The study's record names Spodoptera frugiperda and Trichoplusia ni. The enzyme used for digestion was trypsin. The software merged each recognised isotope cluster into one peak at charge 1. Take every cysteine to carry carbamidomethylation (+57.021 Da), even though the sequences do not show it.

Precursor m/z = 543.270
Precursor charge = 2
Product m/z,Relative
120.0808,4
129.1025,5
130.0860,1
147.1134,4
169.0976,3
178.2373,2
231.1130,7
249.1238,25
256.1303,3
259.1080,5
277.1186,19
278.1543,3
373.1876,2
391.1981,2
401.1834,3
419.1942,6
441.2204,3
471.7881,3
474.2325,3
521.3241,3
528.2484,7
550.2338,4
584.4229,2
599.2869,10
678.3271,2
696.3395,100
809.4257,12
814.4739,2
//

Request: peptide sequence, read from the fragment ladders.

Since the precursor at m/z 543.270 has charge 2+, its neutral mass is 1084.525 Da.

y series, read from the C-terminus, beginning at water plus a proton (19.018):
y1 147.1134: +128.0956 = K
y2 278.1543: +131.0409 = M
y3 441.2204: +163.0661 = Y
y4 528.2484: +87.0280 = S
y5 599.2869: +71.0385 = A
y6 696.3395: +97.0526 = P
y7 809.4257: +113.0862 = L/I
Step from the final y ion to the whole peptide (MH+): 276.11 = tentatively E + F, order unknown

Together the steps give [gap 276.11]LPASYMK, with each open stretch written as its mass. Any L could be I.

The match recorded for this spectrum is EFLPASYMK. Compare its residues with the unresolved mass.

276.11 Da is EF, whose residues add up to 276.111.
Its calculated mass is 1084.526 Da, and the precursor gives 1084.525.

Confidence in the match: almost certain
Peak annotations: 696.3395: y6, 249.1238: a2, 277.1186: b2, 809.4257: y7, 599.2869: y5, 528.2484: y4, 419.1942: internal PASY, 129.1025: y1-H2O, 259.1080: b2-H2O, 147.1134: y1, 550.2338: internal PASYM, 120.0808: immonium F, 441.2204: y3, 256.1303: internal PAS, 278.1543: y2, 169.0976: internal PA, 678.3271: y6-H2O, 130.0860: y1-NH3